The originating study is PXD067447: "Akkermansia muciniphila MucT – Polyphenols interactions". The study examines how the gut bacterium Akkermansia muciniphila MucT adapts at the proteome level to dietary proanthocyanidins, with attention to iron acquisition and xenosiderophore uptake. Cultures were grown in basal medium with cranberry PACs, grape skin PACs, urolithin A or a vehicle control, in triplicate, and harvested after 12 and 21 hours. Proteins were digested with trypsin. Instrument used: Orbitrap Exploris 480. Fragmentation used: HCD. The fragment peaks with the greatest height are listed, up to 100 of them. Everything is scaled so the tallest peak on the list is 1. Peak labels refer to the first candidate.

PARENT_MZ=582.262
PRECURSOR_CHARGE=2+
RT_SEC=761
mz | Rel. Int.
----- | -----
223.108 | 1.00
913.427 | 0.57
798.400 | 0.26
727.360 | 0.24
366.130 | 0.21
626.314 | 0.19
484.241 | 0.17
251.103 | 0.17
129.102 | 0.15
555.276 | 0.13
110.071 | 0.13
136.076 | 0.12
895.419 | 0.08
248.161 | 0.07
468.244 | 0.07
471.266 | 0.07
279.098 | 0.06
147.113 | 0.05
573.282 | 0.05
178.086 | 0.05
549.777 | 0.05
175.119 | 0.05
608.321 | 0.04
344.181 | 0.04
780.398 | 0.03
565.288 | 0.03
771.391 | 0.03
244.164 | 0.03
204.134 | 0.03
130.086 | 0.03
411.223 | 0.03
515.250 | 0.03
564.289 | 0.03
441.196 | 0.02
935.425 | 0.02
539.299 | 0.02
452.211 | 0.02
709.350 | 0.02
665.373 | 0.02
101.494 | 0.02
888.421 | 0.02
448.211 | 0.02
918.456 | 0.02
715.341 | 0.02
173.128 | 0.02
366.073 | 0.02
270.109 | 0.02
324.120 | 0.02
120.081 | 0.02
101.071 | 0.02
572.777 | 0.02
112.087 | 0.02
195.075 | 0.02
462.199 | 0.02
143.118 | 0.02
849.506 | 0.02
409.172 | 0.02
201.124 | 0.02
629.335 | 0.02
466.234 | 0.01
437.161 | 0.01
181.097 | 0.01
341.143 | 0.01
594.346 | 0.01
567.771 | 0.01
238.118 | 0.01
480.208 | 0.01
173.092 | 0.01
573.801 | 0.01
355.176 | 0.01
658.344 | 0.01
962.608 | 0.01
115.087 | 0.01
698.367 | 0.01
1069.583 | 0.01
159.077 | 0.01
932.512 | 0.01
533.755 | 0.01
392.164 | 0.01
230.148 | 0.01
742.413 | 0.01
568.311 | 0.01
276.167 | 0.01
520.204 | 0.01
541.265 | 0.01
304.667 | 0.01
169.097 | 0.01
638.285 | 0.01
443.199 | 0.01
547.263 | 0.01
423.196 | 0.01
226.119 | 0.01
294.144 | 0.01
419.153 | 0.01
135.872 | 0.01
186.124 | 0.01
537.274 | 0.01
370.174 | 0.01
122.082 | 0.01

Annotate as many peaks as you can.
y1 +K 147.113 | y2 +T 248.161 | y3 +Y 411.223 | y4 +G 468.244 | y5 +S 555.276 | y6 +A 626.314 | y7 +T 727.360 | y8 +A 798.400 | y9 +D 913.427 | b2 +SY 251.103 | b3 +D 366.130 | b4 +A 437.161 | y1-H2O 129.102 | y1-NH3 130.086 | y2-H2O 230.148 | y7-H2O 709.350 | y7-H2O 2+ 355.176 | y9-H2O 895.419 | y9-H2O 2+ 448.211 | b4-H2O 419.153 | b5-H2O 520.204 | a2 223.108 | a4 409.172 | internal AS 159.077 | internal AT 173.092 | internal YD 279.098 | imm Y 136.076

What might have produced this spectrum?
SYDATASGYTK
Chance of being right: 90%
Alternative assignments: n/a

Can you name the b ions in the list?
b2, b3 and b4.